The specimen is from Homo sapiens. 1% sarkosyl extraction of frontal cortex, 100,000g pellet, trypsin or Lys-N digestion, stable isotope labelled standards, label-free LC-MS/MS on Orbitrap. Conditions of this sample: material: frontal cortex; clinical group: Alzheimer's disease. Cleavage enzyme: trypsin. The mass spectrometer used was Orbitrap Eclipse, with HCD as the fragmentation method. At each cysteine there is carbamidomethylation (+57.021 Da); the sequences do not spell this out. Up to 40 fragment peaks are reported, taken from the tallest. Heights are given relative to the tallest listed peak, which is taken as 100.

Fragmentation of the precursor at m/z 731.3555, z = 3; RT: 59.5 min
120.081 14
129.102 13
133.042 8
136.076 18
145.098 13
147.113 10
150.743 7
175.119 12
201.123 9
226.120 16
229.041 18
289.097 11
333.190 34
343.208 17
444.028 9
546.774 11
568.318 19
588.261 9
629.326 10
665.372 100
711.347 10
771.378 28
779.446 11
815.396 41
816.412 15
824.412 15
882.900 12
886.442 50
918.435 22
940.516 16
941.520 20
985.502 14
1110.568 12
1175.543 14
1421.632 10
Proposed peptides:
- ANTLSHFPIECQEPPQPAR 0.90
Mods: only the fixed ones
Calculated mass: 2191.0480 Da
Mass error: -1.5 ppm
From protein: TBC1 domain family member 1 (TBC1D1, Q86TI0)
Species: Homo sapiens
Measured neutral mass: 2191.045 Da
Fragment matches: 120.08 is imm(F); 133.04 is imm(C(cam)); 175.12 is y1+; 333.19 is y6++; 343.21 is y3+; 546.77 is b10-H2O++; 568.32 is y5+; 665.37 is y6+; 711.35 is y12++; 771.38 is b7+; 1110.57 is b10+